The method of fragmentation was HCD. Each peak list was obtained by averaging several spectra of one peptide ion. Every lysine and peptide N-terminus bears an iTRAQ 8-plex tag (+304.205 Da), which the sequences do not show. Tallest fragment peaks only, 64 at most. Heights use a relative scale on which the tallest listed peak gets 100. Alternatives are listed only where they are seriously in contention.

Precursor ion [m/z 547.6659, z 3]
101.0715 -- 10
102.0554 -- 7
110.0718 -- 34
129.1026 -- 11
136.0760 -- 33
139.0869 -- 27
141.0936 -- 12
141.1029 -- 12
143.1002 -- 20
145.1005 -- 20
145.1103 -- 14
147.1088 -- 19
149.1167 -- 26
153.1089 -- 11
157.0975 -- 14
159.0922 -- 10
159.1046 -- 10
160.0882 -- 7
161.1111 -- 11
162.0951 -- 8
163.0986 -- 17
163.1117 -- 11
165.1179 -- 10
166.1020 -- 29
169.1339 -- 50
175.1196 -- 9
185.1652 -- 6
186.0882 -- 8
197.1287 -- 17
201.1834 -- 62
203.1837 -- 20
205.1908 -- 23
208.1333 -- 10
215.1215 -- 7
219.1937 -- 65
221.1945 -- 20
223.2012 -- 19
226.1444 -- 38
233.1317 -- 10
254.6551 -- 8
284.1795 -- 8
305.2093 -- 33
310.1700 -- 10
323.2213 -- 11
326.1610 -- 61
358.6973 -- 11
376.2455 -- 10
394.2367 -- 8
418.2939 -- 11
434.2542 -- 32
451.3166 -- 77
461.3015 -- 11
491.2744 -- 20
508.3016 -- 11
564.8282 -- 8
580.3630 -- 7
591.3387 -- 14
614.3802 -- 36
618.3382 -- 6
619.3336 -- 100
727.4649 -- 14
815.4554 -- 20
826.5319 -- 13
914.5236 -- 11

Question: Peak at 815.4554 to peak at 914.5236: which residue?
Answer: The spacing comes out at 99.0682. That corresponds to valine (V), residue mass 99.0684.

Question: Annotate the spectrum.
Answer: 101.0715 immonium Q; 102.0554 immonium E; 136.0760 immonium Y; 305.2093 tag ion; 434.2542 b1; 451.3166 y1; 491.2744 b2; 591.3387 a3; 614.3802 y2; 619.3336 b3; 727.4649 y3; 815.4554 b5; 826.5319 y4; 914.5236 b6

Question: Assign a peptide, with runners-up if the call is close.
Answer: EGQPVVLYK - 0.99

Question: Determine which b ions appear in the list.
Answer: b1, b2, b3, b5 and b6.

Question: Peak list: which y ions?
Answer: y1, y2, y3 and y4.

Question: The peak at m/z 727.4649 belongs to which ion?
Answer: m/z 727.4649 is identified as y3, representing the last 3 residues (LYK), charge 1+.

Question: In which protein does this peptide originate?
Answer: Protein translocase subunit SecD (secD, P0AG90), residues 309 to 317.